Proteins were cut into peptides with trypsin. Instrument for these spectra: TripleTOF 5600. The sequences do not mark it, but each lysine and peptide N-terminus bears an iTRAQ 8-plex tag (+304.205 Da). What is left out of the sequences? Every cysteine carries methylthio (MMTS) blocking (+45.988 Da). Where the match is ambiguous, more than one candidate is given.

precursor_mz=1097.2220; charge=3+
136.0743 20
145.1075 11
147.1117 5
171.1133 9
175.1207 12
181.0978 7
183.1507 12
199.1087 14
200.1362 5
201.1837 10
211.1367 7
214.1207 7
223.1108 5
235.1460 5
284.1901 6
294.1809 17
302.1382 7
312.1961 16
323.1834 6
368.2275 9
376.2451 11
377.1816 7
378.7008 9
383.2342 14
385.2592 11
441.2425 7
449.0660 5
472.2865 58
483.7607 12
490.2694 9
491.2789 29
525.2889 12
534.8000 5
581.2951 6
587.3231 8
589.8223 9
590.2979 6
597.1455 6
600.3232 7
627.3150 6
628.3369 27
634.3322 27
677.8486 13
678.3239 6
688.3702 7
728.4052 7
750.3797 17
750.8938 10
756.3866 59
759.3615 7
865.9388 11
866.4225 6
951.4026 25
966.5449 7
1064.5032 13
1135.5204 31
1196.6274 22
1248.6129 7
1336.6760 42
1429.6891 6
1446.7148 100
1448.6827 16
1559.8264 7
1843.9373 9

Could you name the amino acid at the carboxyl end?
Arginine, symbol R.

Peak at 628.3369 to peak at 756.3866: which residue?
The residue matching the gap of 128.0497 is glutamine (Q), residue mass 128.0586.

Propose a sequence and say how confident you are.
1. ADHQPLTEASYVNLPTIALCNTDSPLR (0.99)

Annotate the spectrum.
136.0743,Imm-Y
171.1133,internal-PT-CO
175.1207,y1+
181.0978,internal-PT-H2O
199.1087,internal-PT
214.1207,internal-VN
302.1382,internal-TEA
368.2275,y3-NH3+
376.2451,b1+
377.1816,internal-YVN
378.7008,b4++
385.2592,y3+
472.2865,y4+
483.7607,b6++
490.2694,internal-YVNL
491.2789,b2+
525.2889,b7-H2O++
587.3231,y5+
590.2979,b8-NH3++
628.3369,b3+
634.3322,b9++
677.8486,b10++
688.3702,y6+
728.4052,a4+
750.3797,b11-H2O++
756.3866,b4+
865.9388,b13++
951.4026,y8+
966.5449,b6+
1064.5032,y9+
1135.5204,y10+
1196.6274,b8+
1248.6129,y11+
1336.6760,b10-H2O+
1429.6891,y13-NH3+
1446.7148,y13+
1448.6827,y26-H2O++
1843.9373,b14+